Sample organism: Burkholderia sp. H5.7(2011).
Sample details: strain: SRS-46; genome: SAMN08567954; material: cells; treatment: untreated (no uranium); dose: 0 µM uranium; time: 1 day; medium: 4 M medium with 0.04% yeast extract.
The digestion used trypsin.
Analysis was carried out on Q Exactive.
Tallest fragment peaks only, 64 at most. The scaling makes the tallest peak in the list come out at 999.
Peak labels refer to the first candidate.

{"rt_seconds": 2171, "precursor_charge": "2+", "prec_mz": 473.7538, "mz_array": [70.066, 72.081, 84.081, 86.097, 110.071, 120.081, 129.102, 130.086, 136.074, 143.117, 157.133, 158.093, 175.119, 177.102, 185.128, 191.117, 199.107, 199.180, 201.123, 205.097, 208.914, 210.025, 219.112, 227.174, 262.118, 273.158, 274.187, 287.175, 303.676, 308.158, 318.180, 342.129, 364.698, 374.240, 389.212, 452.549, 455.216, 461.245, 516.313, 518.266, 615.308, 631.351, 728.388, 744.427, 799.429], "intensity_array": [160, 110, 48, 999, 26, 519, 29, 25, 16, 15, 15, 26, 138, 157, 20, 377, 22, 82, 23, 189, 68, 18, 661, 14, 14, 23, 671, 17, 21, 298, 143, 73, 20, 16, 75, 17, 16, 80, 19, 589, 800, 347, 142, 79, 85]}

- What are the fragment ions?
  175.12 y1 | 274.19 y2 | 389.21 y3 | 615.31 y5 | 308.16 y5++ | 728.39 y6 | 364.70 y6++ | 799.43 y7 | 219.11 b2 | 158.09 y1-NH3 | 191.12 a2 | 157.13 int AL-CO | 185.13 int AL | 342.13 int PED | 455.22 int LPED | 70.07 imm. P | 72.08 imm. V | 86.10 imm. L/I | 120.08 imm. F

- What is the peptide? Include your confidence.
  FALPEDVR - very strong

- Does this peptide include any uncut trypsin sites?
  Zero.

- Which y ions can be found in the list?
  y1, y2, y3, y5, y6 and y7.

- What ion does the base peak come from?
  The signal at m/z 86.097 is annotated imm. L/I: the immonium ion of leucine or isoleucine.

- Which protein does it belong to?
  Alpha-2-macroglobulin (BW685_12040, A0A1R1JCB4, Burkholderia ubonensis), residues 1595 to 1602 (shared; other genes: 13).